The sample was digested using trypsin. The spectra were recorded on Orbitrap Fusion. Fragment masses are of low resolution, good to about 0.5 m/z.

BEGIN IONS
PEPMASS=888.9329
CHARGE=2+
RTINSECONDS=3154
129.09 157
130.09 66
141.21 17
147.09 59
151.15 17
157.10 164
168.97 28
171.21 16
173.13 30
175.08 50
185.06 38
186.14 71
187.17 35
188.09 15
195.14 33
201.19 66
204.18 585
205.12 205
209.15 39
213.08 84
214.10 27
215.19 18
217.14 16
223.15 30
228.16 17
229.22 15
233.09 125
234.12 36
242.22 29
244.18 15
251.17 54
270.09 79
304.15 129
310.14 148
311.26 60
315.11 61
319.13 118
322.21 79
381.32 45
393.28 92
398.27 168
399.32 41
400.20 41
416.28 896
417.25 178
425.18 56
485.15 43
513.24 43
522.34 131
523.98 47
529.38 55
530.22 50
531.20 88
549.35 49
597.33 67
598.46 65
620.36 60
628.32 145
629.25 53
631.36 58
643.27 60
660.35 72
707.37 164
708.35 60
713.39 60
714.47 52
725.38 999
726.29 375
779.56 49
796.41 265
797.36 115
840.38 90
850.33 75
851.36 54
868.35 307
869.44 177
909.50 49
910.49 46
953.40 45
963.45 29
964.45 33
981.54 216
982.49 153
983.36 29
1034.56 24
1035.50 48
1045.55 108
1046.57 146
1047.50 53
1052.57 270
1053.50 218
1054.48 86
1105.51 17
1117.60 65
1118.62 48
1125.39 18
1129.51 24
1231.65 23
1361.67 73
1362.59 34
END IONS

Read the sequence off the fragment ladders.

Precursor (2+) at m/z 888.9329: neutral mass 1775.851 Da.

From a start of water plus a proton (19.018), the y ions read from the C-terminal end:
y1 147.09: +128.07 = K/Q
y2 204.18: +57.09 = G
y3 319.13: +114.95 = D
y4 416.28: +97.15 = P
y5 531.20: +114.92 = D
y6 628.32: +97.12 = P
y7 725.38: +97.06 = P
y8 796.41: +71.03 = A
y9 909.50: +113.09 = L/I
y10 1046.57: +137.07 = H
y11 1117.60: +71.03 = A
From the last y ion to the whole peptide (MH+): 659.26 = a gap of unknown composition

b ions, from the N-terminus, starting at a proton (1.007):
b2 233.09: +232.08 = maybe M + T; order not shown
b3 304.15: +71.06 = A
b? 660.35: +356.20 = a gap of unknown composition
b? 868.35: +208.00 = maybe A + H; order not shown
b? 981.54: +113.19 = L/I
b? 1052.57: +71.03 = A
b? 1361.67: +309.10 = a gap of unknown composition

From these steps alone: <gap 232.08>A<gap 356.20>AHLAPPDPDG(K/Q). Mass does not tell L from I, so L stands for either.

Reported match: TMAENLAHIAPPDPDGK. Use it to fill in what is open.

TM accounts for the 232.08 gap (calc. 232.088).
ENL accounts for the 356.20 gap (calc. 356.170).
Its calculated mass is 1775.851 Da, and the precursor gives 1775.851.

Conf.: 0.99
Ion assignments: y1-18 (129.09), y1 (147.09), y2-18 (186.14), y2 (204.18), b2 (233.09), b3 (304.15), y3 (319.13), y4-18 (398.27), y4-18 13C (399.32), y4 (416.28), y4 13C (417.25), y5-18 (513.24), b5-18 (529.38), y5 (531.20), y6 (628.32), y6 13C (629.25), b6-17 (643.27), b6 (660.35), y7-18 (707.37), b7-18 (713.39), y7 (725.38), y7 13C (726.29), y8 (796.41), y8 13C (797.36), a8 (840.38), b8-18 (850.33), b8 (868.35), b8 13C (869.44), y9 (909.50), b9-18 (963.45), b9-17 (964.45), b9 (981.54), b9 13C (982.49), b10-18 (1034.56), b10-17 (1035.50), y10 (1046.57), y10 13C (1047.50), b10 (1052.57), b10 13C (1053.50), y11 (1117.60), y11 13C (1118.62), b13 (1361.67), b13 13C (1362.59)